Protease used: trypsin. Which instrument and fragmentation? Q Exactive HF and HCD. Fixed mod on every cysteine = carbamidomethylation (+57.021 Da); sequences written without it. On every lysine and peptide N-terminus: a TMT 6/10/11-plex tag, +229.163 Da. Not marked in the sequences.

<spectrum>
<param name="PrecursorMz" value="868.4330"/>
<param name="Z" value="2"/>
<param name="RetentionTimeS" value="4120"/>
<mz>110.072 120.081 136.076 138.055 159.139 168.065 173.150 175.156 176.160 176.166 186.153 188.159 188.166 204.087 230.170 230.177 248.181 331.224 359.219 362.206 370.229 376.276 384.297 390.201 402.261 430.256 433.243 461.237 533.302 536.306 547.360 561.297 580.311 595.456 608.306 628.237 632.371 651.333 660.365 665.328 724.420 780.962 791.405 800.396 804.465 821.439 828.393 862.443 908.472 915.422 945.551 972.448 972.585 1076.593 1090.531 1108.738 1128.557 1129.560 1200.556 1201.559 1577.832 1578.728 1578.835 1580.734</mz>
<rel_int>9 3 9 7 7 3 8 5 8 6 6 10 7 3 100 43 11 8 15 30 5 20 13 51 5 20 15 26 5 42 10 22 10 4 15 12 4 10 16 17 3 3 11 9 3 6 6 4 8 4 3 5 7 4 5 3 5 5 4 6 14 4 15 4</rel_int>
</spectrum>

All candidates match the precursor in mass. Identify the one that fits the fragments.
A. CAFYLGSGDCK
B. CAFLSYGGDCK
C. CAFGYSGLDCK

Choice C, CAFGYSGLDCK. Matched b and y ions by option: 8 for A, 8 for B and 14 for C.

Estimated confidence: 99%
What each peak is:
  120.08 F immonium
  136.08 Y immonium
  230.17 tag ion
  362.21 a1
  376.28 y1
  390.20 b1
  433.24 a2
  461.24 b2
  536.31 y2
  580.31 a3
  608.31 b3
  651.33 y3
  665.33 b4
  800.40 a5
  821.44 y5
  828.39 b5
  908.47 y6
  915.42 b6
  972.45 b7
  1128.56 y8
  1129.56 y8 iso1
  1200.56 b9
  1201.56 b9 iso1